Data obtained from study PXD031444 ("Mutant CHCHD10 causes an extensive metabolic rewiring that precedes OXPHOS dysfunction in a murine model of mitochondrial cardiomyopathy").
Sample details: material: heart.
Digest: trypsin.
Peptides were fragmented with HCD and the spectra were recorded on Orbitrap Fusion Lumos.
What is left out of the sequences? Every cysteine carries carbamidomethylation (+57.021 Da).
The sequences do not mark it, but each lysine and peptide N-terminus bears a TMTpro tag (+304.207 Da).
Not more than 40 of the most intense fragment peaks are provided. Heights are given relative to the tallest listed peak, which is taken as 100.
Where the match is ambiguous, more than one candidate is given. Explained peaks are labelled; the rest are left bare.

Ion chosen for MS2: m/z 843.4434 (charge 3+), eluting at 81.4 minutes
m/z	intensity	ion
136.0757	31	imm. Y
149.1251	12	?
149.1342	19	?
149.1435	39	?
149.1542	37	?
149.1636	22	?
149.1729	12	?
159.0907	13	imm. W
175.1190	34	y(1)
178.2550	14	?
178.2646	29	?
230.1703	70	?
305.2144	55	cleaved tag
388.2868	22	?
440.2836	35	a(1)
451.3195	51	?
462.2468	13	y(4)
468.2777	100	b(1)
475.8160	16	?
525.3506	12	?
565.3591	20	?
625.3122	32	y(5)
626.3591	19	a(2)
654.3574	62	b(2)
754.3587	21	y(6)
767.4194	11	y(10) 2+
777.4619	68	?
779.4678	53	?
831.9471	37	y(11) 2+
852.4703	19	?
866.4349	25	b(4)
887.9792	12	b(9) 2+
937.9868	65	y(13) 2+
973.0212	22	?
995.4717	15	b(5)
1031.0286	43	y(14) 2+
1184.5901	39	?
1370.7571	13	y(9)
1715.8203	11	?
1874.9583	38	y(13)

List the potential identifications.
YWPDEYALKEYGVMR
Match confidence: high, 99%

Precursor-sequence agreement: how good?
Expected m/z 843.4428; deviation +0.7 ppm.

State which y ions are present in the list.
y1, y4, y5, y6, y9, y10, y11, y13 and y14.

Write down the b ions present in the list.
b1, b2, b4, b5 and b9.